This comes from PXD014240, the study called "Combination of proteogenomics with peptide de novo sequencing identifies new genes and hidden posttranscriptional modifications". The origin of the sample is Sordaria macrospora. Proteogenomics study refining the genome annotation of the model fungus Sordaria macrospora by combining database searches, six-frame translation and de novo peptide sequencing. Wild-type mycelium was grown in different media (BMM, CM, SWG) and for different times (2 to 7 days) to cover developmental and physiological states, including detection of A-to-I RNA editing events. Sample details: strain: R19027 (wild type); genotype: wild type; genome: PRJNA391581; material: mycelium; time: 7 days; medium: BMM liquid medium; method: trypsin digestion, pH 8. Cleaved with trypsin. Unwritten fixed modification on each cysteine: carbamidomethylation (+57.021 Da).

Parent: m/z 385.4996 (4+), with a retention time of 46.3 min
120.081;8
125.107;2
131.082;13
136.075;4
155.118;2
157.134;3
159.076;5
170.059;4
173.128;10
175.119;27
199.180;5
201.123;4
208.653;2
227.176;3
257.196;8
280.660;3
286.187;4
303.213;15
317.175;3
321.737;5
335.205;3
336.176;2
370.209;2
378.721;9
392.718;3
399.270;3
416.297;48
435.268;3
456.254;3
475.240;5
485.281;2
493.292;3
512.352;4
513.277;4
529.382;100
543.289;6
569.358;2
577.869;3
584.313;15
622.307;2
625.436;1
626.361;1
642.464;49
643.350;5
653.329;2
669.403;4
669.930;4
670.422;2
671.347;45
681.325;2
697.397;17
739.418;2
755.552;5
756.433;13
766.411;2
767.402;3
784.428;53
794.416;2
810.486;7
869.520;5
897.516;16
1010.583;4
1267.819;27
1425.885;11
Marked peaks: SA-CO internal at 131.082; SA internal at 159.076; a2 at 173.128; y1 at 175.119; LL-CO internal at 199.180; b2 at 201.123; y3(2+) at 208.653; LL internal at 227.176; y2-NH3 at 286.187; y2 at 303.213; y5(2+) at 321.737; b7(2+) at 392.718; y3-NH3 at 399.270; y3 at 416.297; AIRD internal at 456.254; y4-NH3 at 512.352; IRDQ internal at 513.277; y4 at 529.382; y9-NH3(2+) at 569.358; y9(2+) at 577.869; y5-NH3 at 625.436; y5 at 642.464; y11(2+) at 669.930; y6 at 755.552; a7 at 756.433; b7-H2O at 766.411; b7-NH3 at 767.402; b7 at 784.428; a8 at 869.520; b8 at 897.516; y10 at 1267.819; y12 at 1425.885
Putative IDs:
1. LSAIRDQLLLLKR [0.99]
PTMs: none | Chemical formula: C69H127N21O18 | Mass error: +1.6 ppm | Share of listed intensity explained: 72% | Neutral mass: 1537.969 Da | Order not fixed by the main ion series: R5-Q7